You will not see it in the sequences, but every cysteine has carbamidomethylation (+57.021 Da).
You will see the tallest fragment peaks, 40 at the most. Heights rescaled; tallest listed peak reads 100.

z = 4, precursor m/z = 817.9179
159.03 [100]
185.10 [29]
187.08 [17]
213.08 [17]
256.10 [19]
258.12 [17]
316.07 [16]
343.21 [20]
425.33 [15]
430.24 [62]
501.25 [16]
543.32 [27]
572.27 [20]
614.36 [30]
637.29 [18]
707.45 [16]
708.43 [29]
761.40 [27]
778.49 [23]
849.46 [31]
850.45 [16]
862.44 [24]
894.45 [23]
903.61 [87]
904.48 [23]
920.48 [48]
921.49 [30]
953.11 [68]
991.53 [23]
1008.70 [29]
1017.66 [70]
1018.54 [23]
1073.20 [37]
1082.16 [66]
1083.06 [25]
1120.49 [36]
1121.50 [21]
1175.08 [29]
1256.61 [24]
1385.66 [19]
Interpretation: VLK(+8)PNFAAAWEEVGDTFEK(+8)EETFALSSTK(+8)
Conf.: 99%
Modified residues: a heavy SILAC label on K3, a heavy SILAC label on K19 and a heavy SILAC label on K29
Molecular formula: C130[13C]18H222N28[15N]6O48
Calculated mass: 3267.6402 Da
Precursor error: +0.7 ppm
Protein: Coatomer subunit gamma-2 (COPG2, Q9UBF2)
Residues: 764-792
Precursor neutral mass: 3267.642 Da
Residues the ladder does not order: V1-L2, K3-F6, G14-F17, T28-K29
Peaks accounted for:
ion	m/z
imm. W	159.03
a2+	185.10
b2+	213.08
y2+	256.10
y3+	343.21
b8++	425.33
y4+	430.24
y5+	543.32
y6+	614.36
b6+	707.45
y7+	761.40
b7+	778.49
b8+	849.46
b8+ isotope	850.45
y8+	862.44
y16-H2O++	894.45
y16++	903.61
b9+	920.48
b9+ isotope	921.49
y17++	953.11
y9+	991.53
y18-H2O++	1008.70
y18++	1017.66
y19-H2O++	1073.20
y19++	1082.16
y10+	1120.49
y10+ isotope	1121.50
y20++	1175.08
y11+	1256.61
y12+	1385.66

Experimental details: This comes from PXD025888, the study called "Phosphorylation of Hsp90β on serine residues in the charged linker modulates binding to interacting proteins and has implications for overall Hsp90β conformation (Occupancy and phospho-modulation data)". Sample origin: Homo sapiens. Acquired on Orbitrap Fusion. Fragment m/z values are accurate only to about 0.5.